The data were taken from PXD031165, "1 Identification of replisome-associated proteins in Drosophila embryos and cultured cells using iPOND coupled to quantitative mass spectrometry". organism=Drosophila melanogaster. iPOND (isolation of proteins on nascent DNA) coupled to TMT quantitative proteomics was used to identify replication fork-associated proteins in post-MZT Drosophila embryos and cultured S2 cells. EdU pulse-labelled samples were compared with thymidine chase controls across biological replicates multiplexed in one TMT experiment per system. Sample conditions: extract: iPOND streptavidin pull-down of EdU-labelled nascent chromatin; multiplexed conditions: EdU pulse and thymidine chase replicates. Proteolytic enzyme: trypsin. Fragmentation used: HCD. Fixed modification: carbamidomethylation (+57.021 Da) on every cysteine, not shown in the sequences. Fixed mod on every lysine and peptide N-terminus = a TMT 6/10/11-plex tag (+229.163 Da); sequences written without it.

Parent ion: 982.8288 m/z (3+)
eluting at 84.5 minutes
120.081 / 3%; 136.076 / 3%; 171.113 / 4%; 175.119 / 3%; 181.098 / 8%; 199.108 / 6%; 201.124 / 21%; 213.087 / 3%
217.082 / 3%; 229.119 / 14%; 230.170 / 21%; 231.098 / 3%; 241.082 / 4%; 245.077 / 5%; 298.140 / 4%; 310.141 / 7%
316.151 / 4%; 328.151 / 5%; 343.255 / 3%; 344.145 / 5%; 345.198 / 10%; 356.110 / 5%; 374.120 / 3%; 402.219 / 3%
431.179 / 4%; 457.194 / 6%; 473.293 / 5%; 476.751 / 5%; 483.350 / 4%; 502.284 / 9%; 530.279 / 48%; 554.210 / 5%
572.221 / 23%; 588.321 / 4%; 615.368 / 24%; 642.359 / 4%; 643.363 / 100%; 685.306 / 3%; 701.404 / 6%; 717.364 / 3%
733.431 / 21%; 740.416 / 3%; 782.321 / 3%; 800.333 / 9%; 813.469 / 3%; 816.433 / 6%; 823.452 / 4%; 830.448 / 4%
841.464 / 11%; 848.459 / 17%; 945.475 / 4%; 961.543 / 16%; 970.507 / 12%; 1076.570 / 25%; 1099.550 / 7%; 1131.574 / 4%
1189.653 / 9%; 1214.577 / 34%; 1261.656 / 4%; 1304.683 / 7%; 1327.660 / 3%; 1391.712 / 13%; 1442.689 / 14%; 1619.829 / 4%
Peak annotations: 171.113 -> int. PT-28; 181.098 -> int. PT-18; 199.108 -> int. PT; 201.124 -> int. LS; 213.087 -> int. TE-18; 217.082 -> int. ED-28; 229.119 -> int. DI; 230.170 -> tag ion; 231.098 -> int. TE; 245.077 -> int. ED; 298.140 -> int. DLS-18; 310.141 -> int. PTE-18; 316.151 -> int. DLS; 328.151 -> int. PTE; 344.145 -> int. DID; 345.198 -> b1; 356.110 -> int. EED-18; 374.120 -> int. EED; 402.219 -> b2; 431.179 -> int. DLSD; 457.194 -> int. PTEE; 473.293 -> int. DK; 502.284 -> a3; 530.279 -> b3; 572.221 -> int. PTEED; 588.321 -> int. DKD; 615.368 -> a4; 643.363 -> b4; 685.306 -> int. PTEEDI; 701.404 -> int. DLDK; 717.364 -> int. DKDE; 733.431 -> y4; 740.416 -> b5; 813.469 -> a6; 823.452 -> b6-18; 830.448 -> y5-18; 841.464 -> b6; 848.459 -> y5; 961.543 -> y6; 970.507 -> b7; 1076.570 -> y7; 1099.550 -> b8; 1189.653 -> y8; 1214.577 -> b9; 1304.683 -> y9; 1327.660 -> b10; 1391.712 -> y10; 1442.689 -> b11; 1619.829 -> y12
Putative peptide: DGQLPTEEDIDLSDIDLDKDEL - 0.99
Mods: only the fixed ones
Monoisotopic mass: 2945.4647 Da
Matched intensity: 90%
Bond coverage: 18 of 21
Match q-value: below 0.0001
Protein: Protein disulfide-isomerase A6 homolog (CaBP1, Q9V438)
Species: Drosophila melanogaster
Stretches of unproven order: K19-L22